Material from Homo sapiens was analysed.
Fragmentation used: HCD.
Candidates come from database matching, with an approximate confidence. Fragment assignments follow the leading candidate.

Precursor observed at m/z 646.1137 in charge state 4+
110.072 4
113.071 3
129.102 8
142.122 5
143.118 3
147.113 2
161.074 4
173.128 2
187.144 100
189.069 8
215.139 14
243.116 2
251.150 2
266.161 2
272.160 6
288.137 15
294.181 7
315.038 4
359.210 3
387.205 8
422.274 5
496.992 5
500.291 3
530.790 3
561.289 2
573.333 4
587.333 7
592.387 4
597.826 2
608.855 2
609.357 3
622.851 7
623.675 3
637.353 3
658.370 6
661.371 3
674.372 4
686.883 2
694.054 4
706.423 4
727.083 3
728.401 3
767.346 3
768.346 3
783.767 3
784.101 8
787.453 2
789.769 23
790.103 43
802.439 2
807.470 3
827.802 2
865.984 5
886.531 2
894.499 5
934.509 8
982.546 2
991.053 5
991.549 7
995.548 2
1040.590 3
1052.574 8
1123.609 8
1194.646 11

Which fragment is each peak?
* 147.113 = y1 +K
* 294.181 = y2 +F
* 422.274 = y3 +K
* 592.387 = y5 +GI
* 706.423 = y6 +N
* 807.470 = y7 +T
* 894.499 = y8 +S
* 995.548 = y9 +T
* 1052.574 = y10 +G
* 1123.609 = y11 +A
* 1194.646 = y12 +A
* 597.826 = y12^2+
* 865.984 = y17^2+
* 934.509 = y18^2+ +H
* 991.053 = y19^2+ +I
* 1040.590 = y20^2+ +V
* 694.054 = y20^3+
* 727.083 = y21^3+ +V
* 789.769 = y23^3+ +GM
* 215.139 = b2 +TI
* 272.160 = b3 +G
* 129.102 = y1-H2O
* 982.546 = y19-NH3^2+
* 187.144 = a2
* 161.074 = internal GM-CO
* 189.069 = internal GM
* 251.150 = internal IH
* 266.161 = internal HK
* 288.137 = internal GMV
* 387.205 = internal GMVV
* 110.072 = Imm-H
* 790.103 = y23^3+ isotope
* 991.549 = y19^2+ isotope

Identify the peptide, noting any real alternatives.
TIGMVVIHKTGHIAAGTSTNGIKFK, 99%

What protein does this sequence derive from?
N(4)-(beta-N-acetylglucosaminyl)-L-asparaginase (AGA, P20933), residues 206 to 230.

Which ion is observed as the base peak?
m/z 187.144, ion a2, the first 2 residues (TI), charge 1+, minus CO.

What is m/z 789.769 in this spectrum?
m/z 789.769: y23^3+, the last 23 residues (GMVVIHKTGHIAAGTSTNGIKFK), charge 3+.